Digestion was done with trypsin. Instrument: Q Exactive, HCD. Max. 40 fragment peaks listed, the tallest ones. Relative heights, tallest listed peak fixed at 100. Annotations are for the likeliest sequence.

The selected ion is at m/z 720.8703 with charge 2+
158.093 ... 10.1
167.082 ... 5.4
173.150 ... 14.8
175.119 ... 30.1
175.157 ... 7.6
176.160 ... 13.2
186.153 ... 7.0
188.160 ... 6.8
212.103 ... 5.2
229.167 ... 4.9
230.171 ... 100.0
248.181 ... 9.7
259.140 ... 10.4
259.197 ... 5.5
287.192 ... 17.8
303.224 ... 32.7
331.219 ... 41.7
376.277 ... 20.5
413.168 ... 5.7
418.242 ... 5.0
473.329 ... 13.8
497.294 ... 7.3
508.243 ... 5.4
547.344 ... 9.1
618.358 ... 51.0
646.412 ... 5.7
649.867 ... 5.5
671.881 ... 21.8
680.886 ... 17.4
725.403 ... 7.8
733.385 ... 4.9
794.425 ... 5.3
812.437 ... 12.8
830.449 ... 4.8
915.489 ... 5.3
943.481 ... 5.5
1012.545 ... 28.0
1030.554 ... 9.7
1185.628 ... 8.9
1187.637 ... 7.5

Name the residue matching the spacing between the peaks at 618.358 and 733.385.
Observed difference: 115.027. Matching residue: aspartate (D). Residue mass: 115.027.

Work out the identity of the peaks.
- y_1 +R, 175.119
- y_4 +AAT, 418.242
- y_6 +SI, 618.358
- y_7 +D, 733.385
- b_1 +[TMT6plex]-T, 331.219
- y_1-NH3, 158.093
- y_2-NH3, 259.140
- y_9-H3PO4, 915.489
- y_10-H3PO4, 1012.545
- b_3-H3PO4, 497.294
- b_5-H3PO4, 725.403
- b_6-H3PO4, 812.437
- a_1, 303.224
- prec-H3PO4(2+), 671.881
- intact tag, 230.171

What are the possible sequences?
[TMT6plex]-TPS[Phospho]LDSIAATR
Confidence: 98%
Close rivals: none in contention

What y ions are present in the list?
y1, y4, y6 and y7.